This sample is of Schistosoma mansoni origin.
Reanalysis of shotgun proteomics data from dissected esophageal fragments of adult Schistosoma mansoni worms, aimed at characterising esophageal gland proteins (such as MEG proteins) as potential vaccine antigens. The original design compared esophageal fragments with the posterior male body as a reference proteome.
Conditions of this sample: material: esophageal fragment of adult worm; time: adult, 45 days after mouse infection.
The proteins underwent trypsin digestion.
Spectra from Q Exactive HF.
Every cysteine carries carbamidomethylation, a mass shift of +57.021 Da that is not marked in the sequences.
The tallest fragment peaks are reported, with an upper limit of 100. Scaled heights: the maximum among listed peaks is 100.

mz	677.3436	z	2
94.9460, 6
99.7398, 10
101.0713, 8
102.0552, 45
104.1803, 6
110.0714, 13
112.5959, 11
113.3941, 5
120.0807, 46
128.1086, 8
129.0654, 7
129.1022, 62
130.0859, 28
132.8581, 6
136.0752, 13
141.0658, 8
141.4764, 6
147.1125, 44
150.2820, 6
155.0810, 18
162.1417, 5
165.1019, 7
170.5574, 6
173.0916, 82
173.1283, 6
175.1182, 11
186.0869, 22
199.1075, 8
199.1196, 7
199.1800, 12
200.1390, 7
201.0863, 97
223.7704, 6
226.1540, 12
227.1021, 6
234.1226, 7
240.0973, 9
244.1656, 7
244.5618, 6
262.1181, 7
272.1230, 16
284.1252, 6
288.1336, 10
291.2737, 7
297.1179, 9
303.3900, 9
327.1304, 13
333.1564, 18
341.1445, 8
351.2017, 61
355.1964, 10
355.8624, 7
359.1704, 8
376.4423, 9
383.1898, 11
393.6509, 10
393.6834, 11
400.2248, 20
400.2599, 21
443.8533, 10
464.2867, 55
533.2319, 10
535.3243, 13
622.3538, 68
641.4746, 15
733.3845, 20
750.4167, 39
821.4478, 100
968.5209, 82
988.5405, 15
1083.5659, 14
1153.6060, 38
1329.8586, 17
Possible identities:
- AEANFAQSAIGFK	99%
Modified residues: none
Chemical formula: C61H92N16O19
Precursor error: +0.1 ppm
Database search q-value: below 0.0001
Neutral mass: 1352.673 Da
Order taken from the database: A1-E2, G11-F12
Labelled peaks:
- y1 +K, 147.1125
- y3 +GF, 351.2017
- y4 +I, 464.2867
- y5 +A, 535.3243
- y6 +S, 622.3538
- y7 +Q, 750.4167
- y8 +A, 821.4478
- y9 +F, 968.5209
- y11 +AN, 1153.6060
- b2 +AE, 201.0863
- b3 +A, 272.1230
- b5 +NF, 533.2319
- y1-H2O, 129.1022
- y1-NH3, 130.0859
- y7-NH3, 733.3845
- a2, 173.0916
- internal-AN, 186.0869
- internal-NF-CO, 234.1226
- internal-NF, 262.1181
- internal-ANF, 333.1564
- imm. Q, 101.0713
- imm. E, 102.0552
- imm. F, 120.0807